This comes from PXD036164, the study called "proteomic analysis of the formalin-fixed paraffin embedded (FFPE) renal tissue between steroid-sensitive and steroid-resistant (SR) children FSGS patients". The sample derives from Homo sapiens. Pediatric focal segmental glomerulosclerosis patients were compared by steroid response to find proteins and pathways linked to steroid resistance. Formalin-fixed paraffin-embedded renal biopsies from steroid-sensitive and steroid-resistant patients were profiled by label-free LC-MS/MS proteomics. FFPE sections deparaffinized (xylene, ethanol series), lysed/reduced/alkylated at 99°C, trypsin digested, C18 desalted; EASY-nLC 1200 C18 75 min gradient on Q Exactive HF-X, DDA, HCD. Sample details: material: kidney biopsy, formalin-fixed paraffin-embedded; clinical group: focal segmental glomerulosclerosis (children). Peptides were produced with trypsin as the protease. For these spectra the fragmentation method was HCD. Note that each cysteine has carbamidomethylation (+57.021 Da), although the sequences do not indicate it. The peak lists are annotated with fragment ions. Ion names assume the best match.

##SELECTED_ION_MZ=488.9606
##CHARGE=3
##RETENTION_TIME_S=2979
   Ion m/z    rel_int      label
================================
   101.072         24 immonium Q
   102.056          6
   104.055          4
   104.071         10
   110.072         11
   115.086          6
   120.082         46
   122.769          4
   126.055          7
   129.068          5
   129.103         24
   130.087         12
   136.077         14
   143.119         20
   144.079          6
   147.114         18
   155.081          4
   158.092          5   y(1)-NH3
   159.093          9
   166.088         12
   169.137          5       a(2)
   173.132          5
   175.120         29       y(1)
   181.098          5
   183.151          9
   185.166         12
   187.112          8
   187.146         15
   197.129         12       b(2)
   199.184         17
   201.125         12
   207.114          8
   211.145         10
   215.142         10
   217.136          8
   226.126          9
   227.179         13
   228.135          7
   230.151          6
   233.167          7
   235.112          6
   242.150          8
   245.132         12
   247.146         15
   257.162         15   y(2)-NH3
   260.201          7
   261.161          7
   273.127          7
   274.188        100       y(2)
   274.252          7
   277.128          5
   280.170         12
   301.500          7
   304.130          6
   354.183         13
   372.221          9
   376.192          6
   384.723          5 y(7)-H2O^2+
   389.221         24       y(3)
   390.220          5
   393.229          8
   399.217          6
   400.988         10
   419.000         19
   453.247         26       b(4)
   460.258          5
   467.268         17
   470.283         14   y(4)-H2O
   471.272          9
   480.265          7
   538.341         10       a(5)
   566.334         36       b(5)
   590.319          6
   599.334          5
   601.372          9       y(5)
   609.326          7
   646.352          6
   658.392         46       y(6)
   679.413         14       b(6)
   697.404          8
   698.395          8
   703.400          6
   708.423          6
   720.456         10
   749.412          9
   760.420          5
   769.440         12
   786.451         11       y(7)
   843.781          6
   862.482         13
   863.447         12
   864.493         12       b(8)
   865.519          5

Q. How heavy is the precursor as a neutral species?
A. A neutral mass of 1463.860 Da follows from (m/z − 1.00728) × 3.

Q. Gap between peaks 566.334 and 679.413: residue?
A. The match is leucine or isoleucine (L/I): gap 113.079, residue mass 113.084.

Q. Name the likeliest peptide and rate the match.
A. VPQQILQGLVDVR
Assignment confidence: 0.99

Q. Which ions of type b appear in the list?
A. b2, b4, b5, b6 and b8.

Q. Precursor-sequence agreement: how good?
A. The deviation from the calculated m/z of 488.9559 is +9.5 ppm.

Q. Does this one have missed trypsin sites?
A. None were missed.